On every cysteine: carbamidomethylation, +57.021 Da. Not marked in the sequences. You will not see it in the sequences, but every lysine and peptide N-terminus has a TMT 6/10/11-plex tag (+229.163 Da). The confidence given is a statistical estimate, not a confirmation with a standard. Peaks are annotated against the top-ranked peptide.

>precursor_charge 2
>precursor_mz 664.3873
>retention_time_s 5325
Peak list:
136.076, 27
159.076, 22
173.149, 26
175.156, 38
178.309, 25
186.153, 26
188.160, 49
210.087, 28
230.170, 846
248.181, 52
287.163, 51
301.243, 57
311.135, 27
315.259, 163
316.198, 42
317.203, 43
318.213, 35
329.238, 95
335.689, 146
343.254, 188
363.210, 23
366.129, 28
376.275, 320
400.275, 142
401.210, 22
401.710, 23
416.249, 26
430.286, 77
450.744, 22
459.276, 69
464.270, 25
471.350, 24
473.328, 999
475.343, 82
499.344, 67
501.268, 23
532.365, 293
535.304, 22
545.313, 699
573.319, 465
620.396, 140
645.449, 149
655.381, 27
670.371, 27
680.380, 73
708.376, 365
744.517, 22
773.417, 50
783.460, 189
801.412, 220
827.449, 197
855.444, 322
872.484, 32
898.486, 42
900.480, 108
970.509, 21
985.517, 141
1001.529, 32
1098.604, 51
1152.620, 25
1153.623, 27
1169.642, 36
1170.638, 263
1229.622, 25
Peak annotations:
- y1, 376.275
- y2, 473.328
- y3, 620.396
- y4, 783.460
- y5, 898.486
- y6, 985.517
- b1, 343.254
- b2, 430.286
- b3, 545.313
- b4, 708.376
- b5, 855.444
- a1, 315.259
- a4, 680.380
- a5, 827.449
- precursor-H2O 2+, 655.381
- internal SDY, 366.129
- immonium Y, 136.076
- whole tag, 230.170
Best candidate: LSDYFPK (99%)
Formula: C58[13C]8H100N10[15N]2O16
Error: +0.8 ppm
Intensity explained: 60%
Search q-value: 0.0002
Protein: Cytochrome c1, heme protein, mitochondrial (Cyc1, Q9D0M3)
Residues: 171-177
Precursor neutral mass: 1326.760 Da

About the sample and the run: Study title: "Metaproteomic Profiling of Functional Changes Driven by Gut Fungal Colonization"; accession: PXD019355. Source species: Mus musculus. Conditions of this sample: material: jejunal tissue. The proteins had been digested by trypsin. Run on Orbitrap Fusion Lumos, fragmented with HCD.